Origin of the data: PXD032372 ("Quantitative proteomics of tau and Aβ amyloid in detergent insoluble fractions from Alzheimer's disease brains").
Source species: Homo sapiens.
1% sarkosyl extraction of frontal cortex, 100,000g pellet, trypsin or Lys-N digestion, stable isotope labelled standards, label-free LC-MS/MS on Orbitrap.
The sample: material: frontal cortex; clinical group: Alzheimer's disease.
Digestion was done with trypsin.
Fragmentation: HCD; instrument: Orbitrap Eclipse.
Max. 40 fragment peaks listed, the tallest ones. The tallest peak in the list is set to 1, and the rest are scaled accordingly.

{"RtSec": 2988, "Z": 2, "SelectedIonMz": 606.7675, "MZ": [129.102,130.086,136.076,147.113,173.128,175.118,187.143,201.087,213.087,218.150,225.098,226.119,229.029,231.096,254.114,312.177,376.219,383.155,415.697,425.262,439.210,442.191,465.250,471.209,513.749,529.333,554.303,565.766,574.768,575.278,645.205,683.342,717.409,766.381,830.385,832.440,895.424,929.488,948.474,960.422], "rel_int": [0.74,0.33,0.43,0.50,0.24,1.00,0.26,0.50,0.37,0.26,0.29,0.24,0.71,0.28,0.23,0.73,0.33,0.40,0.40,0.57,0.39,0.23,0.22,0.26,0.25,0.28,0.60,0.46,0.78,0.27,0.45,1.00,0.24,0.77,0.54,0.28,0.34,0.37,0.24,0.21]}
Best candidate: (pyro)-QAAEM(ox)EELHR 0.99
PTMs: cyclisation to pyroglutamate on the N-terminus and oxidation on M5
Formula: C49H77N15O19S
Calculated mass: 1211.5241 Da
Share of listed intensity explained: 46%
Bonds covered: 7 of 9
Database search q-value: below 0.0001
Measured neutral mass: 1211.520 Da
Order not fixed by the main ion series: Q1-A3
Identified fragments: y5 683.342; y1 175.118; prec-CH4SO^2 574.768; y6-CH4SO 766.381; y2 312.177; y4 554.303; y3 425.262; y6 830.385; b4 383.155; y6^2 415.697; y7-CH4SO 895.424; y7-H2O^2 471.209; a3 226.119; b3 254.114